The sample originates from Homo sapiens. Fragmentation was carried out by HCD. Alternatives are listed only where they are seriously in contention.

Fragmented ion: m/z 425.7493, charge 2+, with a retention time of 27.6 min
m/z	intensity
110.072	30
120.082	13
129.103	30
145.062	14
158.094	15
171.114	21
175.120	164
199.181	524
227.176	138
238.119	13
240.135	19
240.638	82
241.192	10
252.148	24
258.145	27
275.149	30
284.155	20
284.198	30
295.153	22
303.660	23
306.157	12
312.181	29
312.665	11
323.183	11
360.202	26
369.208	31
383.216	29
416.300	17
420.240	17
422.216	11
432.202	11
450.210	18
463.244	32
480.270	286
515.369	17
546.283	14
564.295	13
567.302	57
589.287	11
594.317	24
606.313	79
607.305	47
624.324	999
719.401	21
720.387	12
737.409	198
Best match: ILGSPAHR
Confidence in the match: 0.99
Chemical formula: C37H63N13O10; Intensity explained: 91%; Source protein: Serine protease HTRA2, mitochondrial (HTRA2, O43464); Position in protein: 397-404; Species: Homo sapiens; Measured neutral mass: 849.484 Da; Order not fixed by the main ion series: none
Fragment assignments: 175.120 y1 | 312.181 y2 | 383.216 y3 | 480.270 y4 | 240.638 y4^2 | 567.302 y5 | 284.155 y5^2 | 624.324 y6 | 312.665 y6^2 | 737.409 y7 | 369.208 y7^2 | 227.176 b2 | 284.198 b3 | 158.094 y1-17 | 295.153 y2-17 | 463.244 y4-17 | 275.149 y5-18^2 | 606.313 y6-18 | 303.660 y6-18^2 | 719.401 y7-18 | 720.387 y7-17 | 360.202 y7-18^2 | 199.181 a2 | 145.062 int GS | 171.114 int LG | 240.135 int LGS-18 | 258.145 int LGS | 306.157 int PAH | 110.072 Imm-H